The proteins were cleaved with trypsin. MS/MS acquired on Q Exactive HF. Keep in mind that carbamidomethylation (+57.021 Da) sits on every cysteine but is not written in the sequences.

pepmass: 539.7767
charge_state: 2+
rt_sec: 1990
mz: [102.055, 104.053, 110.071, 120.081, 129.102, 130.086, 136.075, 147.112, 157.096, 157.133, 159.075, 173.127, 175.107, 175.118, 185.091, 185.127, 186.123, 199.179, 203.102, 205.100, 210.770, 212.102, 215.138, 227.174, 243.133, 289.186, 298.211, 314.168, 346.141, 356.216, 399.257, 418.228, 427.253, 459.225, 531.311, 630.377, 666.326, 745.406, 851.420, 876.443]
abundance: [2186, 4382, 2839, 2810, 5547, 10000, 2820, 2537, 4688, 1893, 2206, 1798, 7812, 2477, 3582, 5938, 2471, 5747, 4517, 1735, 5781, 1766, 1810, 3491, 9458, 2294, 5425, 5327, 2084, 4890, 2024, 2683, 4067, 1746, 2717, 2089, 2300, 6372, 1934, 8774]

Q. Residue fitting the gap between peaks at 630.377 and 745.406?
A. With a residue mass of 115.027, aspartate (D) matches the gap of 115.029.

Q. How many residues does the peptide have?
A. Residue count: 10.

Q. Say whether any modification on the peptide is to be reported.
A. None to report.

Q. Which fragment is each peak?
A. y1 = 147.112, y3 = 289.186, y4 = 418.228, y5 = 531.311, y6 = 630.377, y7 = 745.406, y8 = 876.443, b2 = 203.102, y1-H2O = 129.102, y1-NH3 = 130.086, b2-H2O = 185.091, a2 = 175.107, internal-IEA = 314.168, internal-MDV = 346.141, internal-MDVI = 459.225, E immonium = 102.055, M immonium = 104.053

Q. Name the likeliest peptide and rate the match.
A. TTMDVIEAAK
Match probability: 99%
Close rivals: -

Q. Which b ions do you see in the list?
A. b2.

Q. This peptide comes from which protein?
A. Catenin alpha-2-like (LOC116299831, A0A6P8IB19, Actinia tenebrosa), residues 1102 to 1111.

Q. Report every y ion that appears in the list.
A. y1, y3, y4, y5, y6, y7 and y8.

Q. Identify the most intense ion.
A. The ion observed at m/z 130.086 is y1-NH3. It represents the last residue (K), charge 1+ after loss of ammonia.